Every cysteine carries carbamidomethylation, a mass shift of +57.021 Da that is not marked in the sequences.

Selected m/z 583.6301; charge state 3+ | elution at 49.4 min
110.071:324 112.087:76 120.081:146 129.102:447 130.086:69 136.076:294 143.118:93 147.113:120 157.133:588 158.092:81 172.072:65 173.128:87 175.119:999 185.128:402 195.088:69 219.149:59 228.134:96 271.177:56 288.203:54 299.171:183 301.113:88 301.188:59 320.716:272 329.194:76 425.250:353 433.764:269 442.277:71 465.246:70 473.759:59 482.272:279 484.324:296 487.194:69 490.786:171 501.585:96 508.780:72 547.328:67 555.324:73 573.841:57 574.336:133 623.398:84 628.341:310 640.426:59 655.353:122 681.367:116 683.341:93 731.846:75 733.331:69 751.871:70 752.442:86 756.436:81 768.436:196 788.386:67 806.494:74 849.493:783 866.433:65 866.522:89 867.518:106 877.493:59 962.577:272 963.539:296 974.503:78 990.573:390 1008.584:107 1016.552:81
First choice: VFHGYEPYKGEIPGR
Match confidence: firm, 99%
Chemical formula: C82H117N21O22
Error: +0.2 ppm
Matched intensity: 32%
Cleavages seen: 8 of 14
Measured neutral mass: 1747.868 Da
Specificity: one end was not made by the enzyme
Identified fragments: 175.12 y1+, 329.19 y3+, 442.28 y4+, 628.34 y6+, 756.44 y7+, 1016.55 y9+, 508.78 y9++, 683.34 y12++, 751.87 y13++, 501.59 y13+++, 733.33 b6+, 158.09 y1-NH3+, 425.25 y4-NH3+, 219.15 a2+, 487.19 internal-HGYE, 110.07 H immonium, 112.09 R-NH3 immonium, 120.08 F immonium, 136.08 Y immonium

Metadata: Protease used: trypsin. The fragmentation method was HCD, and the measurements were made on Orbitrap Exploris 480.